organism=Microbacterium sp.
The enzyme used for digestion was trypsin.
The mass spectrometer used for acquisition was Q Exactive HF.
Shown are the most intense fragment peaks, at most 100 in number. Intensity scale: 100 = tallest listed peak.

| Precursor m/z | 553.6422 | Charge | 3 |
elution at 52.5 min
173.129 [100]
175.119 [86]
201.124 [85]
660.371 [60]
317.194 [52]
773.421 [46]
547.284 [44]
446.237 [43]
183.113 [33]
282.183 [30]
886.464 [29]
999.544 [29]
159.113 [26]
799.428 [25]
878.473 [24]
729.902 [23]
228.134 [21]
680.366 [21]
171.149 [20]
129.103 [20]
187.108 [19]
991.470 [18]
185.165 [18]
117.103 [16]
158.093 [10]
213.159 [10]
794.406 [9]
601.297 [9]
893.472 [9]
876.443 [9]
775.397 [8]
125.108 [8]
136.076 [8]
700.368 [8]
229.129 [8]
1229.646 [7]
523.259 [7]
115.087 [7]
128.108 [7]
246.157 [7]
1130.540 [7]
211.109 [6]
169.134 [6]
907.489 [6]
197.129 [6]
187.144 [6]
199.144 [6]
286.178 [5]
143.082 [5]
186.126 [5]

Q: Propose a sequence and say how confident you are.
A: ISVVLRDTDLTEAAR
Estimated probability: 99%
Other candidates: n/a

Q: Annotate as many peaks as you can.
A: y_1 at 175.119 | y_2 at 246.157 | y_3 at 317.194 | y_4 at 446.237 | y_5 at 547.284 | y_6 at 660.371 | y_7 at 775.397 | y_8 at 876.443 | y_9 at 991.470 | y_12^2 at 680.366 | y_13^2 at 729.902 | y_14^2 at 773.421 | b_2 at 201.124 | b_9 at 999.544 | y_1-NH3 at 158.093 | y_2-NH3 at 229.129 | y_10-NH3 at 1130.540 | b_2-H2O at 183.113 | b_3-H2O at 282.183 | a_2 at 173.129 | internal-AA-CO at 115.087 | internal-AA at 143.082 | internal-SV-CO at 159.113 | internal-VV-CO at 171.149 | internal-VL-CO at 185.165 | internal-SV at 187.108 | internal-VV at 199.144 | internal-VL at 213.159 | internal-SVV at 286.178